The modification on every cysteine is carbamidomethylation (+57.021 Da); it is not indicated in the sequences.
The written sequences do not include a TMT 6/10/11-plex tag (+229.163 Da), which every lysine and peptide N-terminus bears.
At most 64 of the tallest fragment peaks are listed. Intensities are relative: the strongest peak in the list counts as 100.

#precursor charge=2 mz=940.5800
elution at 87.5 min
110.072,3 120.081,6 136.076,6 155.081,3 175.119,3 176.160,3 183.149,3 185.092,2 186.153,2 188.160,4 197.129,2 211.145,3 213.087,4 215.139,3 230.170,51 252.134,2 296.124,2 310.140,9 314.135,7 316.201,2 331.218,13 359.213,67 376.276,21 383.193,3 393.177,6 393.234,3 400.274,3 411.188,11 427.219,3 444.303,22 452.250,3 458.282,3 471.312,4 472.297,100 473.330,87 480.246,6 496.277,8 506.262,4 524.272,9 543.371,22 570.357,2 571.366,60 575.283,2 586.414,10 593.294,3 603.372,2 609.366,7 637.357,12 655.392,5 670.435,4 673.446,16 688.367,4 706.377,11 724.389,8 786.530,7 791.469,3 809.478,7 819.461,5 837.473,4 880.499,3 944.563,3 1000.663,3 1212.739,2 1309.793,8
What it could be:
1. ELVPPDTLLSLPK (confidence 99%)
Modifications: only the fixed ones
Calculated monoisotopic mass: 1879.1436 Da
Matched intensity: 79%
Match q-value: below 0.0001
Protein match: Rho guanine nucleotide exchange factor 1 (Arhgef1, Q61210)
Protein positions: 399-411
Measured neutral mass: 1879.145 Da
Ion assignments:
y1 376.276
y2 473.330
y3 586.414
y4 673.446
y5 786.530
y7 1000.663
y9 1212.739
y10 1309.793
b1 359.213
b2 472.297
b3 571.366
b6 880.499
a1 331.218
a2 444.303
a3 543.371
internal LP-CO 183.149
internal PD-CO 185.092
internal VP 197.129
internal LP 211.145
internal PD 213.087
internal TL 215.139
internal PDT-H2O 296.124
internal PPD 310.140
internal PDT 314.135
internal PPDT 411.188
internal PDTL 427.219
internal PPDTL 524.272
internal PPDTLL 637.357
whole tag 230.170

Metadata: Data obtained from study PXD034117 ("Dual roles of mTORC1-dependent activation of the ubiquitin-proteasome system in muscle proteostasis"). Species of origin: Mus musculus. Recorded for this sample: material: skeletal muscle. Proteins were proteolysed with trypsin. The instrument was Q Exactive HF.